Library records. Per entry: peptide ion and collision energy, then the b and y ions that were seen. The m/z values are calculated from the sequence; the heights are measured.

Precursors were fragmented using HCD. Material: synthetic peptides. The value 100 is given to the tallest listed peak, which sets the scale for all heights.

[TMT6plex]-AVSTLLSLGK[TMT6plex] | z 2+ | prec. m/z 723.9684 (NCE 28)
• 301.207 → 55 b1
• 376.276 → 35 y1
• 400.276 → 77 b2
• 433.297 → 89 y2
• 487.308 → 33 b3
• 546.381 → 56 y3
• 588.355 → 36 b4
• 633.413 → 100 y4
• 701.440 → 74 b5
• 746.497 → 79 y5
• 814.524 → 85 b6
• 859.581 → 21 y6
• 901.556 → 63 b7
• 960.629 → 24 y7
• 1014.640 → 31 b8
• 1047.661 → 60 y8
• 1071.661 → 11 b9

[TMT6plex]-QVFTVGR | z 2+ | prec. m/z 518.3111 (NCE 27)
• 175.119 → 100 y1
• 232.140 → 12 y2
• 331.209 → 9 y3
• 358.229 → 64 b1
• 432.257 → 9 y4
• 457.297 → 37 b2
• 579.325 → 20 y5
• 604.366 → 15 b3
• 678.393 → 30 y6
• 705.413 → 28 b4
• 804.482 → 26 b5
• 861.503 → 25 b6

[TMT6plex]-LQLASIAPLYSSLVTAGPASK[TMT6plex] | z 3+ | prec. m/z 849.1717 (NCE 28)
• 316.202 → 5 y4++
• 344.713 → 2 y5++
• 376.276 → 8 y1
• 430.756 → 3 y7++
• 463.308 → 8 y2
• 480.290 → 2 y8++
• 534.345 → 1 y3
• 631.398 → 69 y4
• 655.434 → 4 b4
• 688.419 → 100 y5
• 742.466 → 3 b5
• 759.456 → 21 y6
• 855.550 → 16 b6
• 860.504 → 33 y7
• 926.587 → 68 b7
• 959.572 → 16 y8
• 1072.656 → 2 y9
• 1136.724 → 12 b9
• 1299.787 → 5 b10
• 1386.819 → 3 b11

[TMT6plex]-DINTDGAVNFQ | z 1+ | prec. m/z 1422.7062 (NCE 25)
• 294.145 → 2 y2
• 345.197 → 12 b1
• 408.188 → 1 y3
• 458.281 → 14 b2
• 507.256 → 1 y4
• 572.324 → 15 b3
• 673.372 → 15 b4
• 788.399 → 100 b5
• 845.420 → 14 b6
• 851.389 → 1 y8
• 916.457 → 61 b7
• 965.432 → 3 y9
• 1015.526 → 75 b8
• 1078.516 → 2 y10
• 1129.569 → 41 b9
• 1276.637 → 45 b10

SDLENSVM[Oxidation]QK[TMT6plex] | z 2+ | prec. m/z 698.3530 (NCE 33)
• 203.066 → 18 b2
• 316.150 → 33 b3
• 376.276 → 69 y1
• 445.193 → 21 b4
• 504.334 → 66 y2
• 559.236 → 6 b5
• 646.268 → 5 b6
• 651.370 → 100 y3
• 750.438 → 30 y4
• 837.470 → 42 y5
• 951.513 → 30 y6
• 1080.556 → 6 y7

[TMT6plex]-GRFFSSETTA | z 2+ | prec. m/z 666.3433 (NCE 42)
• 191.103 → 88 y2
• 292.150 → 5 y3
• 412.734 → 16 b5++
• 443.293 → 15 b2
• 456.250 → 26 b6++
• 520.772 → 100 b7++
• 571.296 → 28 b8++
• 590.361 → 2 b3
• 621.819 → 10 b9++
• 737.430 → 3 b4
• 824.462 → 4 b5
• 911.494 → 7 b6
• 1040.536 → 19 b7
• 1045.495 → 2 y9
• 1141.584 → 3 b8

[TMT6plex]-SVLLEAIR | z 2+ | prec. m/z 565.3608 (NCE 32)
• 175.119 → 99 y1
• 288.203 → 5 y2
• 317.202 → 18 b1
• 359.240 → 61 y3
• 416.271 → 20 b2
• 488.283 → 6 y4
• 529.355 → 31 b3
• 601.367 → 11 y5
• 642.439 → 35 b4
• 714.451 → 19 y6
• 771.481 → 87 b5
• 813.519 → 23 y7
• 842.518 → 100 b6
• 955.603 → 37 b7

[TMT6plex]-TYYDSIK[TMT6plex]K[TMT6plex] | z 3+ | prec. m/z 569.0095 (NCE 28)
• 331.218 → 21 b1
• 367.270 → 5 y2++
• 376.276 → 23 y1
• 423.812 → 2 y3++
• 467.328 → 100 y4++
• 494.281 → 10 b2
• 524.842 → 9 y5++
• 606.374 → 13 y6++
• 657.345 → 6 b3
• 665.376 → 12 b7++
• 687.905 → 21 y7++
• 733.534 → 6 y2
• 772.371 → 52 b4
• 859.404 → 8 b5
• 933.650 → 3 y4
• 972.488 → 4 b6